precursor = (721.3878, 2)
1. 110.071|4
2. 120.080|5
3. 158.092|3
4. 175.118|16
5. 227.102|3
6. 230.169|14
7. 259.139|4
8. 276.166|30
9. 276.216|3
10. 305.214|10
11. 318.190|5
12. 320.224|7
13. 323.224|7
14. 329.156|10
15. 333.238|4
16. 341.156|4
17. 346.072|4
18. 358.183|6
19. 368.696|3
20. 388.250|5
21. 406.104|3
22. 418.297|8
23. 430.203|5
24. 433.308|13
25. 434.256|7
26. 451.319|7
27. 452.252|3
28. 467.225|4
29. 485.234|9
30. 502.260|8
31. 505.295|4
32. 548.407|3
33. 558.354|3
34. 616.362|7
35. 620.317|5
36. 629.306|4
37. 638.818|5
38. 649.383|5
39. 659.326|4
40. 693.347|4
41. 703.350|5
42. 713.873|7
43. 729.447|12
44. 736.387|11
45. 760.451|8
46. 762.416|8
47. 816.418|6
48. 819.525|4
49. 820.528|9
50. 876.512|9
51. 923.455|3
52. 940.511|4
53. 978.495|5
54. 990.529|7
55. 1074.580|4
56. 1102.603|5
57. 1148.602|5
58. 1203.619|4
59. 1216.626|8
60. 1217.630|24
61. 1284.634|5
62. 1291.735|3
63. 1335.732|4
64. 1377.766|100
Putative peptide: [TMTpro]-M[Oxidation]VELFPETR (0.99)
Modifications: a TMTpro tag on the N-terminus and oxidation on M1 | Molecular formula: C58[13C]7H105N13[15N]2O19S | Theoretical neutral mass: 1440.7607 Da | Source protein: F-box only protein 40 (Fbxo40, P62932) | Protein positions: 143-151 | Observed mass: 1440.761 Da | Order not shown by the fragments: V2-E3, L4-F5, P6-E7
Peaks accounted for:
1. 110.071|4 <unassigned>
2. 120.080|5 <imm F>
3. 158.092|3 <y1-NH3>
4. 175.118|16 <y1>
5. 227.102|3 <unassigned>
6. 230.169|14 <unassigned>
7. 259.139|4 <y2-NH3>
8. 276.166|30 <y2>
9. 276.216|3 <unassigned>
10. 305.214|10 <cleaved tag>
11. 318.190|5 <unassigned>
12. 320.224|7 <unassigned>
13. 323.224|7 <unassigned>
14. 329.156|10 <unassigned>
15. 333.238|4 <unassigned>
16. 341.156|4 <unassigned>
17. 346.072|4 <unassigned>
18. 358.183|6 <unassigned>
19. 368.696|3 <unassigned>
20. 388.250|5 <unassigned>
21. 406.104|3 <unassigned>
22. 418.297|8 <unassigned>
23. 430.203|5 <unassigned>
24. 433.308|13 <unassigned>
25. 434.256|7 <unassigned>
26. 451.319|7 <unassigned>
27. 452.252|3 <b1>
28. 467.225|4 <unassigned>
29. 485.234|9 <y4-NH3>
30. 502.260|8 <y4>
31. 505.295|4 <unassigned>
32. 548.407|3 <unassigned>
33. 558.354|3 <unassigned>
34. 616.362|7 <b3-CH4SO>
35. 620.317|5 <unassigned>
36. 629.306|4 <unassigned>
37. 638.818|5 <unassigned>
38. 649.383|5 <unassigned>
39. 659.326|4 <unassigned>
40. 693.347|4 <unassigned>
41. 703.350|5 <unassigned>
42. 713.873|7 <unassigned>
43. 729.447|12 <b4-CH4SO>
44. 736.387|11 <unassigned>
45. 760.451|8 <unassigned>
46. 762.416|8 <y6>
47. 816.418|6 <unassigned>
48. 819.525|4 <unassigned>
49. 820.528|9 <unassigned>
50. 876.512|9 <b5-CH4SO>
51. 923.455|3 <unassigned>
52. 940.511|4 <b5>
53. 978.495|5 <unassigned>
54. 990.529|7 <y8>
55. 1074.580|4 <unassigned>
56. 1102.603|5 <b7-CH4SO>
57. 1148.602|5 <b7-H2O>
58. 1203.619|4 <unassigned>
59. 1216.626|8 <unassigned>
60. 1217.630|24 <unassigned>
61. 1284.634|5 <unassigned>
62. 1291.735|3 <unassigned>
63. 1335.732|4 <unassigned>
64. 1377.766|100 <unassigned>

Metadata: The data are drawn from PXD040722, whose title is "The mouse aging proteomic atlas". The sample was sourced from Mus musculus. The sample: strain: C57BL/6J; genotype: wild type; mixed in run: ages 6, 15, 24 and 30 months. The peptides come from proteins digested with trypsin. Tandem mass spectra were obtained on Orbitrap Fusion Lumos.